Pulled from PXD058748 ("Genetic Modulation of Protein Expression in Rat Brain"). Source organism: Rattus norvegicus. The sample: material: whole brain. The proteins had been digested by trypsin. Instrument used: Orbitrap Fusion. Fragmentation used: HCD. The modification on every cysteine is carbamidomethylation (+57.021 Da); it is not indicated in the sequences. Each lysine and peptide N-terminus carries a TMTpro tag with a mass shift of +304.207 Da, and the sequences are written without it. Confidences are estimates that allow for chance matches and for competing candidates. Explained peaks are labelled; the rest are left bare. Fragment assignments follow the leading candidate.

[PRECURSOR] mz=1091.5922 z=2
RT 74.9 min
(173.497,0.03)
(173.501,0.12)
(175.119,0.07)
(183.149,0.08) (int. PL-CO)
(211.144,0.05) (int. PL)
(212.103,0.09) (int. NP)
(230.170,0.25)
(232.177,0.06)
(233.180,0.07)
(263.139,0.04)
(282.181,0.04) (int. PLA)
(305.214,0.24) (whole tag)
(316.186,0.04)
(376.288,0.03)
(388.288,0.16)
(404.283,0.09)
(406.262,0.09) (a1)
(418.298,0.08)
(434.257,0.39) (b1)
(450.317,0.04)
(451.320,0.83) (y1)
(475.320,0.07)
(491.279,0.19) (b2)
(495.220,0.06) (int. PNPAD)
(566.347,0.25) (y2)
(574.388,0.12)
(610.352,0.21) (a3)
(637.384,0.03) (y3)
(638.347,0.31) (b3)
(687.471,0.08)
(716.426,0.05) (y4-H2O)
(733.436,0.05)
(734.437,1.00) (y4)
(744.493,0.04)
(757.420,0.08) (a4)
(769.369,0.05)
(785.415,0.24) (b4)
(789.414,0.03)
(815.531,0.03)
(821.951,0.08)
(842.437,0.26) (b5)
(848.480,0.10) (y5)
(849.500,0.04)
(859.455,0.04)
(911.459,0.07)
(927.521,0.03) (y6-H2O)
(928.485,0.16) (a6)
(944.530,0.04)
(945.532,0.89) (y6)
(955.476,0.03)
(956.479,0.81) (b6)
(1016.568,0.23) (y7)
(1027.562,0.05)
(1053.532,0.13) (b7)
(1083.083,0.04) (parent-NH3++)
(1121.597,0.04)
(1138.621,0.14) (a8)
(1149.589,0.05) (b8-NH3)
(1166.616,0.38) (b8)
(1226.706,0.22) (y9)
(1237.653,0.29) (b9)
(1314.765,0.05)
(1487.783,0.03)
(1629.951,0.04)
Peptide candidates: {"EGFFGNPLAPNPADK": 0.99}
Modified residues: only the fixed ones
Elemental formula: C88[13C]14H154N20[15N]4O28
Calculated mass: 2181.1715 Da
Mass error: -0.8 ppm
Matched intensity: 79%
Backbone bonds with an ion: 14 of 14
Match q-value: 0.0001
Protein match: Laminin subunit gamma-1 (Lamc1, F1MAA7)
Residues the ladder does not order: none